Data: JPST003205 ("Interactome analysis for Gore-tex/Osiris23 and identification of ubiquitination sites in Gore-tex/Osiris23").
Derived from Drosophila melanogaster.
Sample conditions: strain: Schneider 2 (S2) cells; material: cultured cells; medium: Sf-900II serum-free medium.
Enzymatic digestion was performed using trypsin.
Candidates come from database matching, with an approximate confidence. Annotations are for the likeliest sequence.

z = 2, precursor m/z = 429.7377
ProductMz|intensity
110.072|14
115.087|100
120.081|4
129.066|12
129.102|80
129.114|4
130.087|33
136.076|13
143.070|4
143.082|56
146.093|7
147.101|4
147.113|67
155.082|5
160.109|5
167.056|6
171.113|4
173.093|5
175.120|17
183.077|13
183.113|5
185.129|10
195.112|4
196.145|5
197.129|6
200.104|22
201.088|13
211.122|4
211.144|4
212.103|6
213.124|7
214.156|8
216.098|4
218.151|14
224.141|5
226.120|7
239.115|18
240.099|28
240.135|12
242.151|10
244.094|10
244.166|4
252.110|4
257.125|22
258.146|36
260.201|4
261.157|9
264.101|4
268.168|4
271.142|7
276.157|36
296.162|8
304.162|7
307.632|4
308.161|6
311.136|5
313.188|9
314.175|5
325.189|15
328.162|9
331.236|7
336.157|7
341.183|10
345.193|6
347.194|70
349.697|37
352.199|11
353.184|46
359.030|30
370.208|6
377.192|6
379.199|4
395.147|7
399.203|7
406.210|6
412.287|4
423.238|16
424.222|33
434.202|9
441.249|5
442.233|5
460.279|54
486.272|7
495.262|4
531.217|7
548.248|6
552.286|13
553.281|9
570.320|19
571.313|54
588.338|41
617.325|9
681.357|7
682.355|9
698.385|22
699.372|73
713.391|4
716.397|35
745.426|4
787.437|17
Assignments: 115.087 = a2 | 129.102 = y1-H2O | 130.087 = y1-NH3 | 143.082 = b2 | 147.113 = y1 | 173.093 = internal AE-CO | 183.077 = internal AE-H2O | 185.129 = internal LA | 200.104 = internal AQ | 201.088 = internal AE | 214.156 = internal QL-CO | 242.151 = internal QL | 257.125 = internal QQ | 258.146 = y2-H2O | 271.142 = b3 | 276.157 = y2 | 296.162 = internal LAE-H2O | 313.188 = internal QLA | 314.175 = internal LAE | 328.162 = internal AQQ | 347.194 = y3 | 349.697 = y6-H2O++ | 370.208 = internal QQL | 399.203 = b4 | 441.249 = internal AQQL | 442.233 = internal QLAE | 460.279 = y4 | 495.262 = b5-NH3 | 571.313 = y5-NH3 | 588.338 = y5 | 698.385 = y6-H2O | 699.372 = y6-NH3 | 716.397 = y6 | 787.437 = y7
Proposed sequence: AAQQLAEK, probability 0.99
Precursor error: +0.2 ppm
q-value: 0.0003
Organism: Drosophila melanogaster